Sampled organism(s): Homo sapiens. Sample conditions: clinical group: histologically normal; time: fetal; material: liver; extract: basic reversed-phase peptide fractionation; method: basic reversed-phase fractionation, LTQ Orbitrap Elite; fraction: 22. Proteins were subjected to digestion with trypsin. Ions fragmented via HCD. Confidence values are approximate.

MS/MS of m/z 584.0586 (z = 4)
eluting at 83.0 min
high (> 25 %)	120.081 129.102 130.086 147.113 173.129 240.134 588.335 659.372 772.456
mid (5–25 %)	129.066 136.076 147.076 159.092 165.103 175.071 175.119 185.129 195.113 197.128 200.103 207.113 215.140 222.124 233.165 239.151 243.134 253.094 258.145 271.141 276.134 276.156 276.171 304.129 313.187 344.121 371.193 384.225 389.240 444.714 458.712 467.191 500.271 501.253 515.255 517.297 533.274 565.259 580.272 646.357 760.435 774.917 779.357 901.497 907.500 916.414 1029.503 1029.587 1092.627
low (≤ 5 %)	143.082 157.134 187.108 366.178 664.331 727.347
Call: SSFKDVDHLFQKELAAQLEK (confidence 0.99)
Modified residues: none; Monoisotopic mass: 2332.2063 Da; Error: -0.4 ppm; Share of listed intensity explained: 76%; Bonds covered: 15 of 19; Residues the ladder does not order: F3-D5, F10-Q11
Marked peaks:
120.081: immonium F
129.102: y1-H2O
130.086: y1-NH3
143.082: internal-AA
147.076: a2
147.113: y1
157.134: internal-LA-CO
175.071: b2
185.129: internal-LA
200.103: internal-AQ
215.140: internal-EL-CO
243.134: internal-EL
253.094: internal-DH
258.145: y2-H2O
271.141: internal-AAQ
276.134: internal-FQ
276.156: y2
276.171: internal-FK
304.129: b3-H2O
313.187: internal-AQL
366.178: internal-DHL
371.193: internal-QLE
384.225: internal-LAAQ
389.240: y3
458.712: b8++
467.191: internal-DVDH
500.271: y4-NH3
515.255: b9++
517.297: y4
533.274: internal-FQKE
565.259: b5
580.272: b10-NH3++
588.335: y5
659.372: y6
664.331: b6
772.456: y7
779.357: b7
901.497: y8
916.414: b8
1029.503: b9
1029.587: y9